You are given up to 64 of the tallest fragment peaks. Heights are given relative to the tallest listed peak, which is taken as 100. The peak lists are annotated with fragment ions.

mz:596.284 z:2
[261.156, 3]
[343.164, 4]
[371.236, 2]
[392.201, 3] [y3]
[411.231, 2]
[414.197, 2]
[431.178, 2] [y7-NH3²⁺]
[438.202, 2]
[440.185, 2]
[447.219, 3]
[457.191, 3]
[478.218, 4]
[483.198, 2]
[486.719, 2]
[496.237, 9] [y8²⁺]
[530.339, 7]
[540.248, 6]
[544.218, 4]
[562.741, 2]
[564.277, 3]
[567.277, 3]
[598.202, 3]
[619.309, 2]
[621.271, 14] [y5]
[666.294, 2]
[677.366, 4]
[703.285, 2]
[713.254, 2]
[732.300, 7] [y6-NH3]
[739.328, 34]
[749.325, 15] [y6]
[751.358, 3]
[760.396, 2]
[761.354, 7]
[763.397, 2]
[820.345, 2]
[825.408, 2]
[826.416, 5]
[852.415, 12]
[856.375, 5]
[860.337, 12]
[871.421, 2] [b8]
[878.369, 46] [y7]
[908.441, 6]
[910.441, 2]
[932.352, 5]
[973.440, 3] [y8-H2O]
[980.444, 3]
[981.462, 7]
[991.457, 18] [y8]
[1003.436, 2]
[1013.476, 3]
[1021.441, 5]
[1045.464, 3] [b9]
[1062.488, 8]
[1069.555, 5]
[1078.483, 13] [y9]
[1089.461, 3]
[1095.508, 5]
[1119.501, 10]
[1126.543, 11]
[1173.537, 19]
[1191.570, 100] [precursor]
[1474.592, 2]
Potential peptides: {"LSIEQNDAC[Propionamide]K": "strong"}
Mods: propionamide on C9 | Elemental formula: C48H82N14O19S | Matched intensity: 48% | Order not shown by the fragments: N6-D7

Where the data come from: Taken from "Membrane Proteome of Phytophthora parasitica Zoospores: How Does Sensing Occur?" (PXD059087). This sample is of Phytophthora nicotianae origin. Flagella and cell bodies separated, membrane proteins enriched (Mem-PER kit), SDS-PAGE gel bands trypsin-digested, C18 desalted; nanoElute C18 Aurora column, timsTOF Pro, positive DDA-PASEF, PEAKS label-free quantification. Conditions of this sample: material: zoospore flagella membrane fraction; time: zoospore stage; medium: V8 liquid medium, then 2% water agar for 7 days, zoospores released in water; extract: membrane-enriched (Mem-PER), SDS-PAGE gel band in-gel tryptic digest. Peptides were produced with trypsin as the protease. Instrument | timsTOF Pro.